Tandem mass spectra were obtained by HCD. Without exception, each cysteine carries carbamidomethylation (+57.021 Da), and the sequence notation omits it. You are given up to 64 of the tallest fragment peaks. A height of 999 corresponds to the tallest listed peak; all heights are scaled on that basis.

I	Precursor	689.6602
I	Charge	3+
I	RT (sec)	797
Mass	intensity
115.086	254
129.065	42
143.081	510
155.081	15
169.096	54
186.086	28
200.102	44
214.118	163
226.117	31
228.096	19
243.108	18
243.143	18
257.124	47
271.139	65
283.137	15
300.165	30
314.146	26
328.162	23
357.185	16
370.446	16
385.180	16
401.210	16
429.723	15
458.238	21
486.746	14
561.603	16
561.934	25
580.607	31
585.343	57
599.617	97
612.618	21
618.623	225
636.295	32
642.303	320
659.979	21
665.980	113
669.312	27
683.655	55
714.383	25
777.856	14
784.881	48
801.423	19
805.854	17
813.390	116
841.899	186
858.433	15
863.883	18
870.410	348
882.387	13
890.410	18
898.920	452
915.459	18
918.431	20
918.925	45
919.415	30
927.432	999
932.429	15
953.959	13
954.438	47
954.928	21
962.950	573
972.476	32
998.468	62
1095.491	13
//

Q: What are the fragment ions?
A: [(927.432, "y21 2+"), (962.950, "y22 2+"), (143.081, "b2"), (898.920, "y20 2+"), (870.410, "y19 2+"), (642.303, "y22 3+"), (115.086, "a2"), (618.623, "y21 3+"), (841.899, "y18 2+"), (214.118, "b3"), (813.390, "y17 2+"), (665.980, "y23 3+"), (271.139, "b4"), (998.468, "y23 2+"), (585.343, "y6"), (683.655, "parent-H2O 3+"), (169.096, "internal AP"), (784.881, "y16 2+"), (257.124, "internal AAGG"), (954.438, "y22-NH3 2+"), (918.925, "y21-NH3 2+"), (200.102, "internal AAG"), (129.065, "internal AG"), (972.476, "y11"), (300.165, "a5"), (186.086, "internal AGG"), (714.383, "y7"), (328.162, "b5"), (458.238, "y10 2+"), (918.431, "y21-H2O 2+"), (801.423, "y8"), (243.143, "a4"), (890.410, "y20-NH3 2+"), (243.108, "internal AGGG"), (915.459, "y10"), (357.185, "a6"), (401.210, "y8 2+"), (385.180, "b6"), (858.433, "y9"), (932.429, "b12"), (429.723, "y9 2+"), (486.746, "y11 2+"), (1095.491, "b13")]

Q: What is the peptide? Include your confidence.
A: AAAGGGGGGGRYYGGGSEGGRAPK
Confidence in the match: very strong
Next best: none found